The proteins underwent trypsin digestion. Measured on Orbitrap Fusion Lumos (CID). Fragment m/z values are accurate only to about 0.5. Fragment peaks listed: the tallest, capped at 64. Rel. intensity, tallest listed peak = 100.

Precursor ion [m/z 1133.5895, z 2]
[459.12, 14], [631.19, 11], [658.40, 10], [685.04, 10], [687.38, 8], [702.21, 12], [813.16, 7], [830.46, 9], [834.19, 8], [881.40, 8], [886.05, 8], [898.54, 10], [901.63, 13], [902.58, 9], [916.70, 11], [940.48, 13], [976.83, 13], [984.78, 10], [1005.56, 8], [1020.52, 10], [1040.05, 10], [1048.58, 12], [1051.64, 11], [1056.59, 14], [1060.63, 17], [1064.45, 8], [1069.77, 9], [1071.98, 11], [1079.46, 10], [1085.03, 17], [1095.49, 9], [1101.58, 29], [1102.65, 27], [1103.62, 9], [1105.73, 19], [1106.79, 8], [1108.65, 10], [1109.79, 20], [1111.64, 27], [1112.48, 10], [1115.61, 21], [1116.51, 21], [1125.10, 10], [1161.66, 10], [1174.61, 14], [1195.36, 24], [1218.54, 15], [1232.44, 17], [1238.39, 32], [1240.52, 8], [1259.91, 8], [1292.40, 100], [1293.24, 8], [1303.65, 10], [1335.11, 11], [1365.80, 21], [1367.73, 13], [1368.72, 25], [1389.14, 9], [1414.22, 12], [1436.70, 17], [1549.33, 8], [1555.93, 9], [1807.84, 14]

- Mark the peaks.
  834.19: y(7) | 1105.73: y(10) +AEA | 1218.54: y(11) +L | 1365.80: y(12) +F | 1436.70: y(13) +A | 1807.84: y(17) | 459.12: b(2) +(+229.16)-ND | 631.19: b(4) +AT | 702.21: b(5) +A | 830.46: b(6) +Q | 901.63: b(7) +A | 1048.58: b(8) +F | 1161.66: b(9) +L | 1232.44: b(10) +A | 813.16: b(6)-NH3 | 1020.52: a(8) | 902.58: b(7) isotope | 1106.79: y(10) isotope

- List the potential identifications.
  (+229.16)-NDATAQAFLAEASVMTQLR
Probability: 99%

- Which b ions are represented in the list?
  b2, b4, b5, b6, b7, b8, b9 and b10.

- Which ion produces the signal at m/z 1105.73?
  Peak m/z 1105.73 -> y(10): the last 10 residues (AEASVMTQLR), charge 1+.